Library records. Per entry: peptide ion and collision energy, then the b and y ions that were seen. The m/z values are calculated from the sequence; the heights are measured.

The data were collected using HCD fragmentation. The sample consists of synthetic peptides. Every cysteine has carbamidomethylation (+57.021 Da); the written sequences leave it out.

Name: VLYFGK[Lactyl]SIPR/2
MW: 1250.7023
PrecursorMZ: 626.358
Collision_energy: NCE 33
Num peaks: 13
175.119 15 y(1)
213.160 37 b(2)
272.172 25 y(2)
376.223 7 b(3)
385.256 6 y(3)
438.751 7 y(7)^2
472.288 19 y(4)
520.282 2 y(8)^2
672.404 8 y(5)
729.425 78 y(6)
876.494 78 y(7)
1039.557 100 y(8)
1152.641 11 y(9)

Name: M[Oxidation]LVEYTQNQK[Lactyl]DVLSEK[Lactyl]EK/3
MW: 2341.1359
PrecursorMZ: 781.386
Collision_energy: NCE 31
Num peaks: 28
147.113 63 y(1)
261.127 32 b(2)
276.155 33 y(2)
346.677 3 y(5)^2
360.195 55 b(3)
476.271 34 y(3)
489.238 32 b(4)
510.266 1 y(8)^2
605.314 20 y(4)
610.324 7 y(9)^2
652.301 30 b(5)
662.316 14 b(10)^2
692.346 82 y(5)
753.349 27 b(6)
769.364 11 b(12)^2
805.430 94 y(6)
881.407 9 b(7)
904.499 16 y(7)
927.460 2 y(14)^2
995.450 10 b(8)
1019.526 100 y(8)
1041.516 8 y(16)^2
1098.522 1 b(17)^2
1123.509 6 b(9)
1219.642 32 y(9)
1323.625 3 b(10)
1347.700 1 y(10)
1438.652 2 b(11)

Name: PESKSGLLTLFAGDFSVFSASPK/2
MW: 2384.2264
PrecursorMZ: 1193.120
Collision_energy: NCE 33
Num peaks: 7
147.113 24 y(1)
442.230 96 b(4)
489.267 86 y(5)
1359.658 100 y(13)
1472.742 36 y(14)
1573.790 86 y(15)
1686.874 20 y(16)

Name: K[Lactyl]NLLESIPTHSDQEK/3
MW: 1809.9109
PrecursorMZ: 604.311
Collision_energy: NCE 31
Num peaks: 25
147.113 55 y(1)
276.155 2 y(2)
315.166 72 b(2)
372.170 13 y(6)^2
404.214 10 y(3)
422.693 5 y(7)^2
428.250 46 b(3)
471.220 100 y(8)^2
527.762 3 y(9)^2
541.334 13 b(4)
571.278 16 y(10)^2
606.273 13 y(5)
635.799 12 y(11)^2
692.341 17 y(12)^2
704.359 2 b(12)^2
743.332 18 y(6)
748.883 13 y(13)^2
757.409 6 b(6)
805.905 4 y(14)^2
844.380 18 y(7)
870.493 2 b(7)
941.432 88 y(8)
1054.516 5 y(9)
1141.548 10 y(10)
1270.591 6 y(11)

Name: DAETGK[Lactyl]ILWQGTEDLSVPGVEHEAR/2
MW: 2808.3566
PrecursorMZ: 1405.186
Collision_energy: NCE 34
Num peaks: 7
175.119 15 y(1)
674.299 21 b(6)
787.383 23 b(7)
894.443 100 y(8)
1080.543 14 y(10)
1193.627 17 y(11)
1595.766 26 y(15)

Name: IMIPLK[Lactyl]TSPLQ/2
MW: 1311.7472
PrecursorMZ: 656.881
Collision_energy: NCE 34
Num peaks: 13
147.076 100 y(1)
245.132 91 b(2)
260.160 22 y(2)
357.213 63 y(3)
358.216 14 b(3)
444.245 29 y(4)
455.269 6 b(4)
545.293 4 y(5)
600.339 6 y(10)^2
768.469 7 b(6)
955.546 16 y(8)
956.549 9 b(8)
1068.630 7 y(9)

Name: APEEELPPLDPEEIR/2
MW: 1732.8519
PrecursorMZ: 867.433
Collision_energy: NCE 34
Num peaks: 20
169.097 9 b(2)
175.119 15 y(1)
288.203 19 y(2)
298.140 9 b(3)
417.246 5 y(3)
427.182 8 b(4)
484.756 4 y(8)^2
533.282 12 y(9)^2
556.225 16 b(5)
643.341 100 y(5)
669.309 7 b(6)
758.368 4 y(6)
766.362 1 b(7)
871.452 2 y(7)
968.505 15 y(8)
1065.557 92 y(9)
1178.642 9 y(10)
1307.684 3 y(11)
1436.727 2 y(12)
1565.769 2 y(13)